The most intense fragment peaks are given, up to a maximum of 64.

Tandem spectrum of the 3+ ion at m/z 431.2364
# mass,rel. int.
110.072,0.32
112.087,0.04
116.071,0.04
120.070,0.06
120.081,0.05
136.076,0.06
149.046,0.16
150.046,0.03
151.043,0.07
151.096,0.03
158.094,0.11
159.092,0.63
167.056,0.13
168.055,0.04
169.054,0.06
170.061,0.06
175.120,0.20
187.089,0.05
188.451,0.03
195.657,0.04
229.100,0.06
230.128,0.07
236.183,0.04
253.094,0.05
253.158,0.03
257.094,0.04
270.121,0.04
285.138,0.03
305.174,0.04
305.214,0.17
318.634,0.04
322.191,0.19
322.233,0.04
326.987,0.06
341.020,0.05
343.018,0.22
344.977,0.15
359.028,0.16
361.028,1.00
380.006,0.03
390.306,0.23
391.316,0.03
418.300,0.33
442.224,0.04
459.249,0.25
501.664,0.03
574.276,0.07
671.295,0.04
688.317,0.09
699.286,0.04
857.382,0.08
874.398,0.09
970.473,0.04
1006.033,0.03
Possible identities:
#1 [+304.2071]-IWNDHFR	very strong
PTMs: a TMTpro tag on the N-terminus
Molecular formula: C54[13C]7H87N15[15N]2O14
Precursor error: +6.2 ppm
Bond coverage: 6 of 6
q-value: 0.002
Observed mass: 1290.687 Da
Stretches of unproven order: none
Assigned peaks:
175.120: y1
322.191: y2
459.249: y3
230.128: y3 2+
574.276: y4
688.317: y5
874.398: y6
418.300: b1
158.094: y1-NH3
442.224: y3-NH3
671.295: y5-NH3
390.306: a1
253.094: int(DH)
285.138: int(HF)
110.072: immonium H
112.087: immonium R-NH3
120.081: immonium F
159.092: immonium W
305.214: intact tag

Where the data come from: The specimen is from Mus musculus. Sample conditions: material: medial prefrontal cortex. Protease used: trypsin. Spectra were acquired on Orbitrap Fusion Lumos.